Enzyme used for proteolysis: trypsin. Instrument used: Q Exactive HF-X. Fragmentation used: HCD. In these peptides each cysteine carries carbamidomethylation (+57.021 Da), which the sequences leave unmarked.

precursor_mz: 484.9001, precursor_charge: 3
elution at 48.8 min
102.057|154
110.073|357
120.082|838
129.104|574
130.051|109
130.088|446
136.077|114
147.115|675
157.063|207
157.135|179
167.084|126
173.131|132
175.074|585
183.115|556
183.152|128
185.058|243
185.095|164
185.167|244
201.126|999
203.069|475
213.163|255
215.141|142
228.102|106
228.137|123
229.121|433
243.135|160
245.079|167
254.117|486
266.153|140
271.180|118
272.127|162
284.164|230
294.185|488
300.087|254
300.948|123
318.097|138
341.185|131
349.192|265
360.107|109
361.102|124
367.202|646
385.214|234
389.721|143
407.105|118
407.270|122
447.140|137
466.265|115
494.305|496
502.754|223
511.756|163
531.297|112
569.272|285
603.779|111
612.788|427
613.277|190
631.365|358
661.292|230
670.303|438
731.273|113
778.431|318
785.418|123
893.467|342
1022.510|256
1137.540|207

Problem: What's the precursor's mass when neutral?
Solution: The m/z less the proton mass (1.00728), all multiplied by 3, is 1451.678 Da.

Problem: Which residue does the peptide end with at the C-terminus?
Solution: Lysine, i.e. K.

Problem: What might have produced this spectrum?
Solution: IDSDEDFHSLFK
Reliability: confident, 99%
Could also be: none

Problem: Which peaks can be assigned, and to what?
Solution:
102.057 immonium E
110.073 immonium H
120.082 immonium F
129.104 y1-H2O
130.088 y1-NH3
147.115 y1
175.074 int DS-CO
185.058 int DS-H2O
201.126 a2
203.069 int DS
229.121 b2
245.079 int DE
294.185 y2
300.087 int DSD-H2O
318.097 int DSD
360.107 int DED
389.721 y6²⁺
407.270 y3
447.140 int DSDE
494.305 y4
502.754 y8-H2O²⁺
511.756 y8²⁺
569.272 y9²⁺
603.779 y10-H2O²⁺
612.788 y10²⁺
631.365 y5
661.292 y11-H2O²⁺
670.303 y11²⁺
778.431 y6
893.467 y7
1022.510 y8
1137.540 y9

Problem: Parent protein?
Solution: TetR family transcriptional regulator (RAK27_01390, A0AAW9K1M7, Carnobacterium maltaromaticum), residues 157 to 168.

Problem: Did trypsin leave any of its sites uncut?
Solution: Zero missed sites.

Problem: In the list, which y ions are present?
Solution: y1, y2, y3, y4, y5, y6, y7, y8, y9, y10 and y11.

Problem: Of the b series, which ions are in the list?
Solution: b2.